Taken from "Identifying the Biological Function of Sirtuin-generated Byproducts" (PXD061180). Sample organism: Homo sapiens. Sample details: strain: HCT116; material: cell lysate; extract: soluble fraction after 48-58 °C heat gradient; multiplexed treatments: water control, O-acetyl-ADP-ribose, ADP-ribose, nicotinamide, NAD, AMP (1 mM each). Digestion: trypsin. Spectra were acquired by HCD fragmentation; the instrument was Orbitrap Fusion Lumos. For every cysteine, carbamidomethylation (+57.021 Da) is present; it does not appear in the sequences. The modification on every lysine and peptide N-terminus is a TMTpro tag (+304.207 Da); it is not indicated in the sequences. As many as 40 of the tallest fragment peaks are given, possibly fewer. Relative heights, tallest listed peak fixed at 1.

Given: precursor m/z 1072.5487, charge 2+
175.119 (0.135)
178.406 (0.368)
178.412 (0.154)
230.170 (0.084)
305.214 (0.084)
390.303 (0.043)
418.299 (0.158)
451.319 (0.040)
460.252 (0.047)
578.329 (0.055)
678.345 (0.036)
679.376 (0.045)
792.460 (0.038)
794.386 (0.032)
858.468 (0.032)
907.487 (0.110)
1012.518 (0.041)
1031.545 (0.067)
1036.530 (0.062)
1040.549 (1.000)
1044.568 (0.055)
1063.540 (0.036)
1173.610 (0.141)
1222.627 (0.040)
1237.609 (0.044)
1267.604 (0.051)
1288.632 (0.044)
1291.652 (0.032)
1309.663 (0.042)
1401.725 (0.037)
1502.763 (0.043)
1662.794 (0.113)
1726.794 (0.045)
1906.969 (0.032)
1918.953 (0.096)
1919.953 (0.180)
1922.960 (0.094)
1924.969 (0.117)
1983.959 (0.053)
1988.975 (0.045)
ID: LCTLDESVSLATM[Oxidation]IDR - almost certain
Modified residues: oxidation on M13; Formula: C83[13C]7H155N21[15N]2O32S2; Monoisotopic mass: 2143.0825 Da; Precursor error: +0.1 ppm; Matched intensity: 61%; Cleavages seen: 9 of 15; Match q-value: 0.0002; Organism: Homo sapiens
Peaks accounted for:
175.119 (0.135) = y1
178.406 (0.368) = none
178.412 (0.154) = none
230.170 (0.084) = none
305.214 (0.084) = intact tag
390.303 (0.043) = a1
418.299 (0.158) = b1
451.319 (0.040) = none
460.252 (0.047) = none
578.329 (0.055) = b2
678.345 (0.036) = none
679.376 (0.045) = b3
792.460 (0.038) = b4
794.386 (0.032) = none
858.468 (0.032) = y8-CH4SO
907.487 (0.110) = b5
1012.518 (0.041) = none
1031.545 (0.067) = none
1036.530 (0.062) = b6
1040.549 (1.000) = parent-CH4SO²⁺
1044.568 (0.055) = y10-CH4SO
1063.540 (0.036) = parent-H2O²⁺
1173.610 (0.141) = y11-CH4SO
1222.627 (0.040) = b8
1237.609 (0.044) = y11
1267.604 (0.051) = none
1288.632 (0.044) = y12-CH4SO
1291.652 (0.032) = b9-H2O
1309.663 (0.042) = b9
1401.725 (0.037) = y13-CH4SO
1502.763 (0.043) = y14-CH4SO
1662.794 (0.113) = y15-CH4SO
1726.794 (0.045) = y15
1906.969 (0.032) = none
1918.953 (0.096) = none
1919.953 (0.180) = none
1922.960 (0.094) = none
1924.969 (0.117) = none
1983.959 (0.053) = none
1988.975 (0.045) = none